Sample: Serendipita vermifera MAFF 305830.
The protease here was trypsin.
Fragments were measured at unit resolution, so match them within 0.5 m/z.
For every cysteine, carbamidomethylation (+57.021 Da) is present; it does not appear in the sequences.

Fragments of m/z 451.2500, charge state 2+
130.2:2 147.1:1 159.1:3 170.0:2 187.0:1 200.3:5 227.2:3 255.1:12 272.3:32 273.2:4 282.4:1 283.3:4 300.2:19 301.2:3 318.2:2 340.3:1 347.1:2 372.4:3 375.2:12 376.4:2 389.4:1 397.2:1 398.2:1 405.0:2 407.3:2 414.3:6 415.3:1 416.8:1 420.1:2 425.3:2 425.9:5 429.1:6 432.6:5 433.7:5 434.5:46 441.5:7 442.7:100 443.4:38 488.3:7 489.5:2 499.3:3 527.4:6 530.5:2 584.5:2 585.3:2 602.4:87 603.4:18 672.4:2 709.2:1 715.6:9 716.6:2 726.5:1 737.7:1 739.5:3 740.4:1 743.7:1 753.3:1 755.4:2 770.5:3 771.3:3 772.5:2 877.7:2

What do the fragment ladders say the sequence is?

Precursor at m/z 451.2500 and 2+, hence neutral mass 900.485 Da.

y fragments, read from the C-terminus, starting with one water and one proton (19.018):
y? 318.2: +299.2 = a gap, perhaps L/I + W
y? 375.2: +57.0 = G
y? 488.3: +113.1 = L/I
y? 602.4: +114.1 = N
y? 715.6: +113.2 = L/I
Remaining mass between the last y ion and MH+: 185.9 = W

b series read N-terminus first; origin at a proton (1.007):
b2 300.2: +299.2 = a gap, perhaps L/I + W
b3 414.3: +114.1 = N
b4 527.4: +113.1 = L/I

Reading, N- to C-terminus: WLNLG<299.2> (unresolved stretches are given as masses). I and L are not distinguished.

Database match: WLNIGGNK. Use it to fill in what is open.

299.2 Da is GNK, whose residues add up to 299.159.
Its calculated mass is 900.482 Da, and the precursor gives 900.485.

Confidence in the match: confident, 99%
Matched peaks:
y1-NH3 130.2
a2 272.3
b2 300.2
y3 318.2
y4 375.2
y4 M+1 376.4
b3 414.3
b3 M+1 415.3
precursor-H2O^2 442.7
y5 488.3
y5 M+1 489.5
b4 527.4
y6 602.4
y6 M+1 603.4
y7 715.6
y7 M+1 716.6